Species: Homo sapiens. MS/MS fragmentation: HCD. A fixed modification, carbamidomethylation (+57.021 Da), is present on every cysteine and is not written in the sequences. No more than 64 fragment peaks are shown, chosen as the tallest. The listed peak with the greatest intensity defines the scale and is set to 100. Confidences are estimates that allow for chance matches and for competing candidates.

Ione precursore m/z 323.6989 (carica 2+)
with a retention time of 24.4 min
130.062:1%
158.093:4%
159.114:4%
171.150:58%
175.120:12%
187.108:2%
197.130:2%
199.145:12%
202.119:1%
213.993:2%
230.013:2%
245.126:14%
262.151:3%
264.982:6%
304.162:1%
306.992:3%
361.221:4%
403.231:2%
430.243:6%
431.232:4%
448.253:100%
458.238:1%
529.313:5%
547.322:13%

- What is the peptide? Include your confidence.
  VVSVSR
Estimated confidence: 99%
Next best: none found

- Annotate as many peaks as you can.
  448.253 = y4, 171.150 = a2, 245.126 = y2-NH3, 547.322 = y5, 175.120 = y1, 199.145 = b2, 430.243 = y4-H2O, 529.313 = y5-H2O, 361.221 = y3, 159.114 = internal VS-CO, 158.093 = y1-NH3, 262.151 = y2, 187.108 = internal VS

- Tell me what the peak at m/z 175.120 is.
  m/z 175.120 is identified as y1, representing the last residue (R), charge 1+.

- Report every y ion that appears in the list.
  y1, y2, y3, y4 and y5.

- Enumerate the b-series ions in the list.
  b2.

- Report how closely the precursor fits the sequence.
  Calc. m/z 323.6978, error +3.5 ppm.